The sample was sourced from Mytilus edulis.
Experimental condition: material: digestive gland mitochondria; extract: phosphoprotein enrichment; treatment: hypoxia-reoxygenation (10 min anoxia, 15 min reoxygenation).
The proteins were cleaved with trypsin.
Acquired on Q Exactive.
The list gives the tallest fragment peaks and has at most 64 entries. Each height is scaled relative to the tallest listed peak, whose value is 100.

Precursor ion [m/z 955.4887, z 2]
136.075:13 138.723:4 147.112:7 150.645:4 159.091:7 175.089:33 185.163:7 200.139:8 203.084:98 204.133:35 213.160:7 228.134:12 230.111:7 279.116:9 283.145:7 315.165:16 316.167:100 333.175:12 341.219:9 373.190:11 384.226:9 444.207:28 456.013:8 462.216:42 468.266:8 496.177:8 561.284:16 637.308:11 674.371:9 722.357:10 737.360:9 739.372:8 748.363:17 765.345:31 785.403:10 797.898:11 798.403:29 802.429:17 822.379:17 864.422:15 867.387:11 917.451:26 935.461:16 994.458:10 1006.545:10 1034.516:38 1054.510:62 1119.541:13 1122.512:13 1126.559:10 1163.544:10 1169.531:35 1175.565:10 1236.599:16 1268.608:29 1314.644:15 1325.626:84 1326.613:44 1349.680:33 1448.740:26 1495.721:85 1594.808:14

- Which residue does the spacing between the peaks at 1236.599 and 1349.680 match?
  A residue mass of 113.084, that of leucine or isoleucine (L/I), matches the observed gap of 113.081.

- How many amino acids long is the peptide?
  It contains 18 residues.

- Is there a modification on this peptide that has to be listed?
  No modification to report.

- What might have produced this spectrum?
  MALVGLGVDHDQLVEEGK, 0.99

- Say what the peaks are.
  147.112 = y1; 204.133 = y2; 333.175 = y3; 462.216 = y4; 561.284 = y5; 674.371 = y6; 802.429 = y7; 917.451 = y8; 1054.510 = y9; 1169.531 = y10; 1268.608 = y11; 1325.626 = y12; 1495.721 = y14; 748.363 = y14^2+; 1594.808 = y15; 797.898 = y15^2+; 203.084 = b2; 316.167 = b3; 1236.599 = b12; 1349.680 = b13; 1448.740 = b14; 315.165 = y3-H2O; 444.207 = y4-H2O; 785.403 = y7-NH3; 739.372 = y14-H2O^2+; 175.089 = a2; 185.163 = int(LV-CO); 213.160 = int(LV); 228.134 = int(GLG); 341.219 = int(QLV); 496.177 = int(DHDQ)